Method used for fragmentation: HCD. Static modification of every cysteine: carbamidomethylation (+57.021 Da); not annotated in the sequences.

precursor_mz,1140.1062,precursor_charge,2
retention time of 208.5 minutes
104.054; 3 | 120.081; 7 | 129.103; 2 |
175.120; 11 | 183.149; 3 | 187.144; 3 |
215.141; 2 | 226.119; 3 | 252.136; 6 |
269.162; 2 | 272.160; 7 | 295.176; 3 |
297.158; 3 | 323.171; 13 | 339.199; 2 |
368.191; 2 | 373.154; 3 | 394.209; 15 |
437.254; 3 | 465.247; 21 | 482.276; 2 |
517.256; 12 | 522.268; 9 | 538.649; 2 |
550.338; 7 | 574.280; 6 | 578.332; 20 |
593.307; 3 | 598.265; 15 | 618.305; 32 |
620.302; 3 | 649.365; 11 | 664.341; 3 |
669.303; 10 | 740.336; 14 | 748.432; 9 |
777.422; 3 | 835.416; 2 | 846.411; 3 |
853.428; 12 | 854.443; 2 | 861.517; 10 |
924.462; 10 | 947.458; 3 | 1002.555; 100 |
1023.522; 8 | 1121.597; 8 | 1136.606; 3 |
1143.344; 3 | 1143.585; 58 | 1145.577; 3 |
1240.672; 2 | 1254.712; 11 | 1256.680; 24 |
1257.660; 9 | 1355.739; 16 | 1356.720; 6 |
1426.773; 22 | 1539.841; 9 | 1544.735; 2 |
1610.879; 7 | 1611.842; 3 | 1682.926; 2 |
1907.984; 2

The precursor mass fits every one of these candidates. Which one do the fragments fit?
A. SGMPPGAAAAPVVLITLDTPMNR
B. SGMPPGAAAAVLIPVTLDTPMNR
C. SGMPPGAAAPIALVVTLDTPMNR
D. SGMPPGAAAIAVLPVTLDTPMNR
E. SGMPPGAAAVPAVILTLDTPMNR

Selected: D, SGMPPGAAAIAVLPVTLDTPMNR. A count of matched b and y ions gives 12 for A, 16 for B, 13 for C, 20 for D and 12 for E.

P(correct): 0.99
Assignments: 1002.555 [y20++], 1143.585 [y10+], 618.305 [y5+], 1256.680 [y11+], 1426.773 [y13+], 465.247 [int. PPGAAA], 1355.739 [y12+], 394.209 [int. PPGAA], 598.265 [b7+], 740.336 [b9+], 323.171 [int. PPGA], 517.256 [y4+], 853.428 [b10+], 175.120 [y1+], 669.303 [b8+], 924.462 [b11+], 1539.841 [y14+], 1023.522 [b12+], 1610.879 [y15+], 252.136 [int. PPG], 373.154 [b4+], 947.458 [y8+], 1136.606 [b13+], 104.054 [imm. M], 297.158 [int. PGAA], 187.144 [int. TL-CO], 226.119 [int. PGA], 846.411 [y7+], 835.416 [b10-H2O+], 368.191 [int. PGAAA], 215.141 [int. TL]